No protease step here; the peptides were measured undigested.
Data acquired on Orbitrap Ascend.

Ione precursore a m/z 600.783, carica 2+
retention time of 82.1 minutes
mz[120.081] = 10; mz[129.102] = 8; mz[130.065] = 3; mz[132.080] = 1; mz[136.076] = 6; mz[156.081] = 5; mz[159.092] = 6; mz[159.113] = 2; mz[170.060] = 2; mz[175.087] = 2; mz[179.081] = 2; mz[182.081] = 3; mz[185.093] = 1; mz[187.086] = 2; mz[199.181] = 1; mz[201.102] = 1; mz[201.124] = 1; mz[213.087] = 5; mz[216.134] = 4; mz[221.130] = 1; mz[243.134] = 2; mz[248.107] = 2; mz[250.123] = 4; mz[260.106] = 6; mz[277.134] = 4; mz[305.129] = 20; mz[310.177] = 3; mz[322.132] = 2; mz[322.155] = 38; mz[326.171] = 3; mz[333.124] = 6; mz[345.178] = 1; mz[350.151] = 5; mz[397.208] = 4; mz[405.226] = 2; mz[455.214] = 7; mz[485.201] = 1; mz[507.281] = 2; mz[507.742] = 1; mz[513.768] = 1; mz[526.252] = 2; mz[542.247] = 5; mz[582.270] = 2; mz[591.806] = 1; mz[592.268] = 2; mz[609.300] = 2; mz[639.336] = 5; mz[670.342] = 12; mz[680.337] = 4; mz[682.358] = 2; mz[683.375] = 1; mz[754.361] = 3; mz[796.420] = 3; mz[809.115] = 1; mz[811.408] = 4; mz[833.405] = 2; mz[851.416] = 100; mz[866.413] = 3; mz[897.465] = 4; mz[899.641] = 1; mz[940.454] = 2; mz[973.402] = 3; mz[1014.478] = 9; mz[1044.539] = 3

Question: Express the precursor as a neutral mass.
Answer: First m/z − 1.00728, then × 2: 1199.551 Da.

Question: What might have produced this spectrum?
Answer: WYPDLESKY 99%

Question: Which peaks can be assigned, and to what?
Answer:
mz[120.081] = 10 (n/a); mz[129.102] = 8 (n/a); mz[130.065] = 3 (n/a); mz[132.080] = 1 (n/a); mz[136.076] = 6 (imm. Y); mz[156.081] = 5 (n/a); mz[159.092] = 6 (imm. W); mz[159.113] = 2 (n/a); mz[170.060] = 2 (n/a); mz[175.087] = 2 (n/a); mz[179.081] = 2 (n/a); mz[182.081] = 3 (y(1)); mz[185.093] = 1 (int. PD-CO); mz[187.086] = 2 (n/a); mz[199.181] = 1 (n/a); mz[201.102] = 1 (n/a); mz[201.124] = 1 (n/a); mz[213.087] = 5 (int. PD); mz[216.134] = 4 (int. SK); mz[221.130] = 1 (n/a); mz[243.134] = 2 (int. LE); mz[248.107] = 2 (n/a); mz[250.123] = 4 (n/a); mz[260.106] = 6 (n/a); mz[277.134] = 4 (n/a); mz[305.129] = 20 (n/a); mz[310.177] = 3 (y(2)); mz[322.132] = 2 (n/a); mz[322.155] = 38 (a(2)); mz[326.171] = 3 (int. PDL); mz[333.124] = 6 (n/a); mz[345.178] = 1 (int. ESK); mz[350.151] = 5 (b(2)); mz[397.208] = 4 (y(3)); mz[405.226] = 2 (n/a); mz[455.214] = 7 (int. PDLE); mz[485.201] = 1 (n/a); mz[507.281] = 2 (n/a); mz[507.742] = 1 (y(8)^2); mz[513.768] = 1 (n/a); mz[526.252] = 2 (y(4)); mz[542.247] = 5 (int. PDLES); mz[582.270] = 2 (n/a); mz[591.806] = 1 (n/a); mz[592.268] = 2 (p-NH3^2); mz[609.300] = 2 (n/a); mz[639.336] = 5 (y(5)); mz[670.342] = 12 (int. PDLESK); mz[680.337] = 4 (n/a); mz[682.358] = 2 (n/a); mz[683.375] = 1 (n/a); mz[754.361] = 3 (y(6)); mz[796.420] = 3 (n/a); mz[809.115] = 1 (n/a); mz[811.408] = 4 (n/a); mz[833.405] = 2 (y(7)-H2O); mz[851.416] = 100 (y(7)); mz[866.413] = 3 (n/a); mz[897.465] = 4 (n/a); mz[899.641] = 1 (n/a); mz[940.454] = 2 (n/a); mz[973.402] = 3 (n/a); mz[1014.478] = 9 (y(8)); mz[1044.539] = 3 (n/a)